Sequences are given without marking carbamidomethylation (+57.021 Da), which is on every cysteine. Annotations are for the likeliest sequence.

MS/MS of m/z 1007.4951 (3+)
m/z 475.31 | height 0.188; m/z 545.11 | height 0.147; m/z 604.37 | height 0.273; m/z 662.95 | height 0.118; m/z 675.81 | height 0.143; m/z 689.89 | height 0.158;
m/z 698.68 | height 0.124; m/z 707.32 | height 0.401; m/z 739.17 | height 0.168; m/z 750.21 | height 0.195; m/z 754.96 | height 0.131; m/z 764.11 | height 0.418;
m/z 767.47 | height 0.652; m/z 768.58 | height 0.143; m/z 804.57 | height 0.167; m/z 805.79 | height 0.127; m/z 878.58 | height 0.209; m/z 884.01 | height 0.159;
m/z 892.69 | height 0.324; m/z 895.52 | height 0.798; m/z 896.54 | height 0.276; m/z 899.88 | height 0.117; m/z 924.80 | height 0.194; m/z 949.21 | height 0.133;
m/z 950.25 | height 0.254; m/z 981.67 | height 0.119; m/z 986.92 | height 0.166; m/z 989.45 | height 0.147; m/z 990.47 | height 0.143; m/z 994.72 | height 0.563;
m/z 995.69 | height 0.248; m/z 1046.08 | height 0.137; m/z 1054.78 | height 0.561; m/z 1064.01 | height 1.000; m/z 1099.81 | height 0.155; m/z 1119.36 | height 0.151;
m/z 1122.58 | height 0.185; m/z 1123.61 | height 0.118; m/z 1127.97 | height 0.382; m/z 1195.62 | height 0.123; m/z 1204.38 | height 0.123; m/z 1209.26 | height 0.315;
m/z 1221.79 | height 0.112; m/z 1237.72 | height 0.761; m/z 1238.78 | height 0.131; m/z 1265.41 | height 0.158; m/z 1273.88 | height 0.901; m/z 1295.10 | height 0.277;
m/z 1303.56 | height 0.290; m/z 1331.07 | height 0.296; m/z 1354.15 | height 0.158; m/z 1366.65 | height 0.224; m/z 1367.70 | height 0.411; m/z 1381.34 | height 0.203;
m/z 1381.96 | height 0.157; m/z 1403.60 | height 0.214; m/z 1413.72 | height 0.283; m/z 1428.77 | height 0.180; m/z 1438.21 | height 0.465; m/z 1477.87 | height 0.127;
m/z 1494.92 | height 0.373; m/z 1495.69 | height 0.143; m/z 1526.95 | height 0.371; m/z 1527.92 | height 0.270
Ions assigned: 1064.01 (b_19++), 1273.88 (b_22++), 895.52 (y_7), 1237.72 (y_10), 767.47 (y_6), 994.72 (y_8), 1054.78 (b_19-H2O++), 764.11 (b_14++), 707.32 (b_13++), 1127.97 (b_20++), 1494.92 (y_12), 1526.95 (b_14), 892.69 (b_16++), 1209.26 (b_21++), 1303.56 (y_22++), 1413.72 (b_13), 896.54 (y_7 iso1), 604.37 (y_5), 1527.92 (b_14 iso1), 950.25 (b_17++), 995.69 (y_8 iso1), 1366.65 (y_11), 1403.60 (y_24++), 1381.34 (b_24++), 475.31 (y_4), 1122.58 (y_9), 1428.77 (b_25-H2O++), 804.57 (y_13++), 768.58 (y_6 iso1), 754.96 (b_14-H2O++), 1238.78 (y_10 iso1), 698.68 (b_13-H2O++), 1204.38 (y_20++), 1123.61 (y_9 iso1)
Proposed peptide: NTVTPTKVEENEAIQEDQVQYENTLK
Reliability: 99%
Monoisotopic mass: 3019.4622 Da
Matched intensity: 69%
Bond coverage: 14 of 25
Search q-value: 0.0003
Organism: Staphylococcus aureus
Observed mass: 3019.463 Da
Residues whose order the peaks leave open: N1-T2, V3-T4, P5-T6, K7-A13, N23-T24, L25-K26

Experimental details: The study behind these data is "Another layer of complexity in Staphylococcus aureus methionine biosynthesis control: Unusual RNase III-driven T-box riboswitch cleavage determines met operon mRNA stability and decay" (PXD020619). The sample was prepared from Staphylococcus aureus subsp. aureus str. Newman. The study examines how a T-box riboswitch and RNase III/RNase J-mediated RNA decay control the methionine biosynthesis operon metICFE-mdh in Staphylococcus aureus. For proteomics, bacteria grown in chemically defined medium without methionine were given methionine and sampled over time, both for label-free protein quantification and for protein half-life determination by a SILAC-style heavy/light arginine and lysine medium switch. Experimental condition: strain: Newman; material: cells; medium: chemically defined medium without methionine; treatment: methionine addition after methionine deprivation; dose: 10 mM methionine. Enzymatic digestion was performed using trypsin. Fragment m/z values are accurate only to about 0.5.